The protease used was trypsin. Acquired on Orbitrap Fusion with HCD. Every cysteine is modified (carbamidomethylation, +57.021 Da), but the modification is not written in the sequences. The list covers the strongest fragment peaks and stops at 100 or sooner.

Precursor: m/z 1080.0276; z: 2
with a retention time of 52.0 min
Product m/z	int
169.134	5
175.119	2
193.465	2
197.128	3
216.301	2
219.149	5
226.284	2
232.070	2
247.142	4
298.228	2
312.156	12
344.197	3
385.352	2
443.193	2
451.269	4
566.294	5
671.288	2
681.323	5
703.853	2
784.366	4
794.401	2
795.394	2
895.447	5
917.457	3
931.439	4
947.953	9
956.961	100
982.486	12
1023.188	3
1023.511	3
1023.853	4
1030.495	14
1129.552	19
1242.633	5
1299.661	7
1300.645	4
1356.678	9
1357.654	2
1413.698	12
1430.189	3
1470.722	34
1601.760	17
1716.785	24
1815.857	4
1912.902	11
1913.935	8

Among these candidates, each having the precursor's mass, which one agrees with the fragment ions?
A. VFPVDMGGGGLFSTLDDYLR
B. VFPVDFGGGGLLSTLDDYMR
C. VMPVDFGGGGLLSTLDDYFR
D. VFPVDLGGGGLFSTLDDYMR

Answer: A

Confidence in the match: confident, 99%
Annotation: 169.134 = int PV-CO, 175.119 = y1, 197.128 = int PV, 219.149 = a2, 247.142 = b2, 312.156 = int PVD, 344.197 = b3, 443.193 = int PVDM, 451.269 = y3, 566.294 = y4, 681.323 = y5, 794.401 = y6, 895.447 = y7, 947.953 = y18-H2O++, 956.961 = y18++, 982.486 = y8, 1030.495 = b11, 1129.552 = y9, 1242.633 = y10, 1299.661 = y11, 1356.678 = y12, 1413.698 = y13, 1470.722 = y14, 1601.760 = y15, 1716.785 = y16, 1815.857 = y17, 1912.902 = y18